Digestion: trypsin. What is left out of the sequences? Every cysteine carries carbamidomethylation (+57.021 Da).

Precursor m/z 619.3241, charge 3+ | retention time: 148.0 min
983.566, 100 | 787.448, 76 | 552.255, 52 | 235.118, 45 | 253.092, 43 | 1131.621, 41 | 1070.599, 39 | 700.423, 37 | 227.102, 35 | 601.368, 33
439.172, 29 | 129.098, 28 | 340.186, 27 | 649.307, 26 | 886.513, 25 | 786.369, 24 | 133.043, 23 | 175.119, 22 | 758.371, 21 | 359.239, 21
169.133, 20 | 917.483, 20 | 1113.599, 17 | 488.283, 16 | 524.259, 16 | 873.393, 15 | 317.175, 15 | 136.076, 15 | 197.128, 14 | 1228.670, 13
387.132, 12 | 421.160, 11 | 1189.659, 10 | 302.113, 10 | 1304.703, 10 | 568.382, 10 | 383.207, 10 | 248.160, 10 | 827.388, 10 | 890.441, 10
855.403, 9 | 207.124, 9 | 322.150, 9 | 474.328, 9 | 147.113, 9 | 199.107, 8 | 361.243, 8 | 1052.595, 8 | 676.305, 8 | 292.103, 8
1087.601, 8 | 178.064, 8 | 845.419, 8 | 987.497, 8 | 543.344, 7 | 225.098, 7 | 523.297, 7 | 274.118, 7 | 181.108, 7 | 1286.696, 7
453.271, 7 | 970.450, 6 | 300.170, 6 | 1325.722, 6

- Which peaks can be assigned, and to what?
  169.133  int PV-CO
175.119  y1
197.128  int PV
207.124  int PH-CO
225.098  a2
235.118  int PH
253.092  b2
274.118  int DW-CO
300.170  int WL
302.113  int DW
322.150  int PHS
359.239  y3
383.207  int PVW
421.160  b3-H2O
439.172  b3
488.283  y4
524.259  a4
552.255  b4
601.368  y5
649.307  b5
758.371  a6
786.369  b6
787.448  y6
873.393  b7
886.513  y7
970.450  b8
983.566  y8
1052.595  y9-H2O
1070.599  y9
1286.696  y11-H2O
1304.703  y11

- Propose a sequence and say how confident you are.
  {"HDWLPHSPVWLEALR": "99%"}
Probable co-eluting peptide: IKYDFLHITPPMCCPEILTK (4+, m/z 619.82): y1 147.113, y2 248.160, y3 361.243, y4 474.328, y6 700.423, b7 917.483, b9 1131.621, b10 1228.670, b11 1325.722